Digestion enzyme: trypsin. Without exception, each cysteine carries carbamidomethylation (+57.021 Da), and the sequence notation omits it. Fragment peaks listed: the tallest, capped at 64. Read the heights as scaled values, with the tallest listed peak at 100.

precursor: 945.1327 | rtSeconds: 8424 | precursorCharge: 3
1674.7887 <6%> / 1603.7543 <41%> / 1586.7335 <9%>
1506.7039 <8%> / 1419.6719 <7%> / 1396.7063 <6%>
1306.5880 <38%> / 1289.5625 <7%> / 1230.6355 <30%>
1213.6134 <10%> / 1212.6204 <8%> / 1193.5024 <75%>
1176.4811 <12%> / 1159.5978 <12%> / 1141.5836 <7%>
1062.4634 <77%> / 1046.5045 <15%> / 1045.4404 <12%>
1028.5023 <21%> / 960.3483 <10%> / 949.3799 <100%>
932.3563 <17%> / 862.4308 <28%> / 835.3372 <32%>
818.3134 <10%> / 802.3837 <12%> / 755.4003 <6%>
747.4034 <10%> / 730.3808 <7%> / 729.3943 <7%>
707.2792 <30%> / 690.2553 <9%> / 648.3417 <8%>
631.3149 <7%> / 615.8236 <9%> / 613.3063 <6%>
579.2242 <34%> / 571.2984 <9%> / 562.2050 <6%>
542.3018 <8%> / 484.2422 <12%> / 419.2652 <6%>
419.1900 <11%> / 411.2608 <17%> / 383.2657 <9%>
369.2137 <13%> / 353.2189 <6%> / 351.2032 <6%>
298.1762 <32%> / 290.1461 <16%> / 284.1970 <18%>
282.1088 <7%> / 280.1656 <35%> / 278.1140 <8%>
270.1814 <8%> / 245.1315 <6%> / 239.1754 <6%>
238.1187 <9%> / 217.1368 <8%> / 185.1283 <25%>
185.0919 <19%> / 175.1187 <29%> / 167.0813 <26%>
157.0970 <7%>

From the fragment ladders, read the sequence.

In neutral form, the 3+ precursor at m/z 945.1327 has a mass of 2832.376 Da.

y series (read from the C-terminus; start 19.018, water plus a proton):
y1 175.1187: +156.1009 = R
y2 290.1461: +115.0274 = D
y3 419.1900: +129.0439 = E
y4 579.2242: +160.0342 = C(+57.02)
y5 707.2792: +128.0550 = Q
y6 835.3372: +128.0580 = Q
y7 949.3799: +114.0427 = N
y8 1062.4634: +113.0835 = L/I
y9 1193.5024: +131.0390 = M
y10 1306.5880: +113.0856 = L/I
y11 1419.6719: +113.0839 = L/I
y12 1506.7039: +87.0320 = S
y13 1603.7543: +97.0504 = P
y14 1674.7887: +71.0344 = A
From the last y ion to the whole peptide (MH+): 1158.59 = a gap of unknown composition

Beginning at a proton (1.007), read the b ions from the N-terminus:
b2 185.1283: +184.1210 = a gap that may be A + L/I (this step gives no order)
b3 284.1970: +99.0687 = V
b(n) 648.3417: +364.1447 = a gap of unknown composition
b(n) 747.4034: +99.0617 = V
b(n) 862.4308: +115.0274 = D
b(n) 1159.5978: +297.1670 = a gap of unknown composition
b(n) 1230.6355: +71.0377 = A

Sequence with mass gaps: [184.1210]V[364.1447]VD[297.1670]APSLLMLNQQCEDR. Any L could be I.

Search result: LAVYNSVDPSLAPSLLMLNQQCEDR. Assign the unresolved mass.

Gap 184.1210 -> LA (184.121)
Gap 364.1447 -> YNS (364.138)
Gap 297.1670 -> PSL (297.169)
Peptide mass: 2832.379 Da (calculated).

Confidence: secure
Peak labels: 175.1187 (y1), 290.1461 (y2), 419.1900 (y3), 579.2242 (y4), 707.2792 (y5), 835.3372 (y6), 949.3799 (y7), 1062.4634 (y8), 1193.5024 (y9), 1306.5880 (y10), 1419.6719 (y11), 1506.7039 (y12), 1603.7543 (y13), 802.3837 (y13^2), 1674.7887 (y14), 185.1283 (b2), 284.1970 (b3), 648.3417 (b6), 747.4034 (b7), 862.4308 (b8), 1159.5978 (b11), 1230.6355 (b12), 690.2553 (y5-NH3), 818.3134 (y6-NH3), 932.3563 (y7-NH3), 1045.4404 (y8-NH3), 1176.4811 (y9-NH3), 1289.5625 (y10-NH3), 1586.7335 (y13-NH3), 631.3149 (b6-NH3), 729.3943 (b7-H2O), 730.3808 (b7-NH3), 1028.5023 (b10-H2O), 1141.5836 (b11-H2O), 1212.6204 (b12-H2O), 1213.6134 (b12-NH3), 1396.7063 (b14-H2O), 157.0970 (internal-PS-CO), 167.0813 (internal-PS-H2O), 185.0919 (internal-PS), 217.1368 (internal-LM-CO), 245.1315 (internal-LM), 278.1140 (internal-YN), 280.1656 (internal-PSL-H2O), 298.1762 (internal-PSL), 369.2137 (internal-PSLA), 411.2608 (internal-PSLL), 542.3018 (internal-PSLLM)